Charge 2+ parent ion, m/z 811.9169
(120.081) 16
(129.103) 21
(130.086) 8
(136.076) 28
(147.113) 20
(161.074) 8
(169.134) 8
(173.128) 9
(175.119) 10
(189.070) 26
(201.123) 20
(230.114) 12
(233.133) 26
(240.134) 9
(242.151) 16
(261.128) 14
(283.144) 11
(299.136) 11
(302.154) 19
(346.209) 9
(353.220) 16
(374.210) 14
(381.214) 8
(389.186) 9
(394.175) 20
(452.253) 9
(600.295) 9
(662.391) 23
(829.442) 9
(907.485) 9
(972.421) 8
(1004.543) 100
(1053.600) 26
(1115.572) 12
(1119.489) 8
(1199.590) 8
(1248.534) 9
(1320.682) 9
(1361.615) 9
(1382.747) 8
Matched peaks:
120.081 → F immonium
129.103 → y1-H2O
130.086 → y1-NH3
147.113 → y1
161.074 → a2
173.128 → IS-CO internal
189.070 → b2
201.123 → IS internal
230.114 → TQ internal
302.154 → b3
381.214 → y3
389.186 → b4
452.253 → y4
662.391 → y6
907.485 → y9
1004.543 → y10
1115.572 → y11-NH3
1320.682 → y13
ID: GMISTQPGSTPLASFK via the M+1 peak
How sure: fairly high, 90%
Other contenders: none close
Chemical formula: C71H116N18O23S
Calculated monoisotopic mass: 1620.8181 Da
Bond coverage: 9 of 15
Neutral mass: 1621.819 Da (M+1 peak)
Probably co-isolated: M(+15.99)LLEFTDTSYEEK, charge 2, m/z 811.37; its peaks: b2 261.128, b3 374.210, y8 972.421, y9 1119.489, y10 1248.534, y11 1361.615

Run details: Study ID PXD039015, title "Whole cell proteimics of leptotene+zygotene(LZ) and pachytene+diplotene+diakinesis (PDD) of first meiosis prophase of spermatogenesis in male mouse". Sample organism: Mus musculus. The digesting enzyme was trypsin. Acquisition: HCD on Q Exactive Plus.